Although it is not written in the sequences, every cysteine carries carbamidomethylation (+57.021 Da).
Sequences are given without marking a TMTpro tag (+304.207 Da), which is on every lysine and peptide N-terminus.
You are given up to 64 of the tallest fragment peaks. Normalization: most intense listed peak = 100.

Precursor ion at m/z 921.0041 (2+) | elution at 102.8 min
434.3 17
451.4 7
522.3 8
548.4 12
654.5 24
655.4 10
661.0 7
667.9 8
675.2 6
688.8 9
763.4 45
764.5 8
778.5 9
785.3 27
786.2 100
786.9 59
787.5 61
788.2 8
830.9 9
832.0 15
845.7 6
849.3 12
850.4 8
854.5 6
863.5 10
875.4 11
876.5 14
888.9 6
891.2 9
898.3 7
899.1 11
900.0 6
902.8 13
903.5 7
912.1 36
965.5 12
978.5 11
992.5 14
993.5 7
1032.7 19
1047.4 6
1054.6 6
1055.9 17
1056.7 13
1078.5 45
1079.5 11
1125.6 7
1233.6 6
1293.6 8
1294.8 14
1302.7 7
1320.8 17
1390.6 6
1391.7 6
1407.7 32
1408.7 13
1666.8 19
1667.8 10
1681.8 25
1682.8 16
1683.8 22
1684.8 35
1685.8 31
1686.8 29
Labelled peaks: y1 451.4, y4 763.4, y5 876.5, y8 1294.8, y9 1407.7, b5 965.5, b6 1078.5, b9 1390.6, b1 or y1-17 434.3, precursor-18^2 912.1, y4 M+1 764.5, b6 M+1 1079.5, b9 M+1 1391.7, y9 M+1 1408.7
Sequence: ELCEELPSQK
Confidence in the match: fairly high
Modified residues: only the fixed ones
Chemical formula: C67[13C]14H135N15[15N]4O26S
Calculated mass: 1839.9897 Da
Precursor error: +2.1 ppm
Share of listed intensity explained: 25%
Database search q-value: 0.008
Protein match: Nesprin-2 (SYNE2, Q8WXH0)
Protein positions: 1001-1010

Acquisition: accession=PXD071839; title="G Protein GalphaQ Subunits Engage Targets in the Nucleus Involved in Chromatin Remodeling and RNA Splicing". The sample was sourced from Homo sapiens. Experimental condition: strain: HEK293A; material: cells; extract: streptavidin pulldown of biotinylated proteins; multiplexed conditions: Galphaq(Q209L)-TurboID, Galphaq(wild type)-TurboID, TurboID-CaaX control. Enzyme: trypsin. MS2 spectra: CID, acquired on Orbitrap Fusion. Fragment tolerance: 0.5 m/z.